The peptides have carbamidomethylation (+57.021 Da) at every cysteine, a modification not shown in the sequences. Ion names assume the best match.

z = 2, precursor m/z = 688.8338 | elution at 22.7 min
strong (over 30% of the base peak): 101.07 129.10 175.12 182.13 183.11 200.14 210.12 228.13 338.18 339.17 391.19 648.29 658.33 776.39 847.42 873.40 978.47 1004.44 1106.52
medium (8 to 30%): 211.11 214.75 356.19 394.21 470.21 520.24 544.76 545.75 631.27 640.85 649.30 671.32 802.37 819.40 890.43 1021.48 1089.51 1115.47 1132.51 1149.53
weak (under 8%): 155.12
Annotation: 101.07 [a1+] | 175.12 [y1+] | 200.14 [a2+] | 210.12 [b2-H2O+] | 211.11 [b2-NH3+] | 228.13 [b2+] | 338.18 [b3-H2O+] | 339.17 [b3-NH3+] | 356.19 [b3+] | 391.19 [y3+] | 470.21 [b4-NH3+] | 520.24 [y4+] | 631.27 [y5-NH3+] | 648.29 [y5+] | 802.37 [y6-NH3+] | 819.40 [y6+] | 873.40 [y7-NH3+] | 890.43 [y7+] | 1004.44 [y8-NH3+] | 1021.48 [y8+] | 1132.51 [y9-NH3+] | 1149.53 [y9+]
What it could be:
- QVQMAK[+43.0058]QESER [fairly high]
Elemental formula: C54H93N19O21S
Calculated monoisotopic mass: 1375.6514 Da
Intensity explained: 61%
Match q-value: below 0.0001
Taxon: Dreissena polymorpha
Neutral mass: 1375.653 Da

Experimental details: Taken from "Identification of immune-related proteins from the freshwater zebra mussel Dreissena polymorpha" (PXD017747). The biological material was derived from Dreissena polymorpha. Digestion was done with trypsin. Acquisition was done on Q Exactive HF.